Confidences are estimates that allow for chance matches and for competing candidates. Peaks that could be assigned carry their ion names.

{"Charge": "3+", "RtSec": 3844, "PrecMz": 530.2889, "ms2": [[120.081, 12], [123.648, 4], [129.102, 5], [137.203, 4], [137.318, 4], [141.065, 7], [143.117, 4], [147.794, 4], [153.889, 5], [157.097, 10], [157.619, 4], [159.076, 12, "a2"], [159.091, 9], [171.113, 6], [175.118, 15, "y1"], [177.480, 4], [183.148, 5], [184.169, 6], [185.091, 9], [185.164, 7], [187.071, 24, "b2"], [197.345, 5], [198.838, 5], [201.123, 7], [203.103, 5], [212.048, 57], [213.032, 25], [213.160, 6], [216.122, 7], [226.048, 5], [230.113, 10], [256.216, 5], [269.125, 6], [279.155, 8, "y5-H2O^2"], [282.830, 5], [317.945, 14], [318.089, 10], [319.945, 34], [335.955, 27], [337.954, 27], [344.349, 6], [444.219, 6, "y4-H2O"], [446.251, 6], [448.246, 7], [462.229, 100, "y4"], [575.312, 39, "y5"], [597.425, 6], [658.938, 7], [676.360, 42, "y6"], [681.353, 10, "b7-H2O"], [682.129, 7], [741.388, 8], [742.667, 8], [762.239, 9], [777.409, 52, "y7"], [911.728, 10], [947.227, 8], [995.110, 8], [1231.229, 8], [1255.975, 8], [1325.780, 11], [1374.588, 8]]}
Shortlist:
1. GETQALVITTLGTER (90%)
Theoretical neutral mass: 1587.8468 Da
Error: -1.2 ppm
Share of listed intensity explained: 38%
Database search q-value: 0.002
Source protein: Polyribonucleotide nucleotidyltransferase (pnp, A0A2K8U6C0)
Residues: 349-363
Organism: Candidatus Thiodictyon
Measured neutral mass: 1587.845 Da
Residues the ladder does not order: G1-E2, T3-I8, G12-E14

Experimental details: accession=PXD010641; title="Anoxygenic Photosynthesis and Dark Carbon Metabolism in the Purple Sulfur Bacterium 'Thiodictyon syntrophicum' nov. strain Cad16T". The sample originates from Candidatus Thiodictyon syntrophicum str. Cad16. Cell pellets lysed in sodium deoxycholate, sonicated, digested with iST kit; nanoLC C18 column, Q Exactive DDA, label-free quantification with MaxQuant. The sample: strain: Cad16T; genome: GCA_002813775.1; material: cells from in situ dialysis bag culture; medium: autotrophic Pfennig's medium II; setting: Lake Cadagno chemocline, in situ. enzyme=trypsin. Instrument: Q Exactive (fragmentation by HCD).